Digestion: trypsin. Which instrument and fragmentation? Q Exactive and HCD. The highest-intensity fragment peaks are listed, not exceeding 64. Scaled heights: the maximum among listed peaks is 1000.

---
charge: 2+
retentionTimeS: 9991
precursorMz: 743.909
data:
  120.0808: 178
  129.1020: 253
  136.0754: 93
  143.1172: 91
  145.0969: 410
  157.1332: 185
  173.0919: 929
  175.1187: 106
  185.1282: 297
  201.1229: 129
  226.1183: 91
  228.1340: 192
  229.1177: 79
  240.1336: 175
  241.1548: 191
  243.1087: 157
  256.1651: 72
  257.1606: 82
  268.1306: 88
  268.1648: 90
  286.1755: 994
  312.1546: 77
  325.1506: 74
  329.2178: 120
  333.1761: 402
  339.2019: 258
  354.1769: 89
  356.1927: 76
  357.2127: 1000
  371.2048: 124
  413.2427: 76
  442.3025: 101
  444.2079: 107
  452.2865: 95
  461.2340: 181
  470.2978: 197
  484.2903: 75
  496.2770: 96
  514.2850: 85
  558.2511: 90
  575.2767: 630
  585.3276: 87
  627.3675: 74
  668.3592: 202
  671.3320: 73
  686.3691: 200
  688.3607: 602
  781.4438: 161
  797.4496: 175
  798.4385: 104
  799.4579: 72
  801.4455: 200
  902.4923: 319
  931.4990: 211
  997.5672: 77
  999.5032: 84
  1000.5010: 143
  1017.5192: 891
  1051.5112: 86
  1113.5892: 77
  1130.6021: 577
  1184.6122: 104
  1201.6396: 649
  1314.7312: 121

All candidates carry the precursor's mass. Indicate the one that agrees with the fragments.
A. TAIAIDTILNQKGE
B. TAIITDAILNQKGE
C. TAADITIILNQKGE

Option A.

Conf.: very high
Explained peaks: a2 145.0969, internal AI-CO 157.1332, b2 173.0919, internal AI 185.1282, internal ID-CO 201.1229, internal LN 228.1340, internal ID 229.1177, internal NQ 243.1087, internal AIA 256.1651, internal QK 257.1606, b3-H2O 268.1648, b3 286.1755, a4 329.2178, y3 333.1761, b4-H2O 339.2019, internal LNQ 356.1927, b4 357.2127, internal NQK 371.2048, a5 442.3025, y4-NH3 444.2079, b5-H2O 452.2865, y4 461.2340, b5 470.2978, internal LNQK 484.2903, y5-NH3 558.2511, y5 575.2767, b6 585.3276, b7-H2O 668.3592, y6-NH3 671.3320, b7 686.3691, y6 688.3607, b8-H2O 781.4438, b8 799.4579, y7 801.4455, y8 902.4923, y9-H2O 999.5032, y9-NH3 1000.5010, y9 1017.5192, y10 1130.6021, y11-NH3 1184.6122, y11 1201.6396, y12 1314.7312